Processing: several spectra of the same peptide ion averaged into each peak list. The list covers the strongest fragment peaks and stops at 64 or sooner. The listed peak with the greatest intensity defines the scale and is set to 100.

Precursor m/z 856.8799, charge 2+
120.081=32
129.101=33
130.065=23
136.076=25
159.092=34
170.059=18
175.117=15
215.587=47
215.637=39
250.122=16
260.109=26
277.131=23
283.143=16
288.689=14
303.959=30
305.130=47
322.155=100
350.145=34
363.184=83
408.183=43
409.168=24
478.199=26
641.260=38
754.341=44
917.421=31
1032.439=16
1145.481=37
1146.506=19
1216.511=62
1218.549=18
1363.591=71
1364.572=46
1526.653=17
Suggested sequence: WYFANNYIYDMGR
Probability: 99%
Chemical formula: C81H105N19O21S
Theoretical neutral mass: 1711.7453 Da
Share of listed intensity explained: 61%
Bond coverage: 10 of 12
From protein: Nucleoside-specific channel-forming protein Tsx (tsx, P0A927)
Location: 124-136
Species: Escherichia coli
Order taken from the database: M11-G12
Peaks accounted for: {"175.117": "y1", "363.184": "y3", "478.199": "y4", "641.260": "y5", "754.341": "y6", "917.421": "y7", "1145.481": "y9", "1216.511": "y10", "1363.591": "y11", "1526.653": "y12", "350.145": "b2", "322.155": "a2", "120.081": "immonium F", "136.076": "immonium Y", "159.092": "immonium W", "1364.572": "y11 M+1"}

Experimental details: The sample analysed here came from Escherichia coli. Precursors were fragmented using HCD.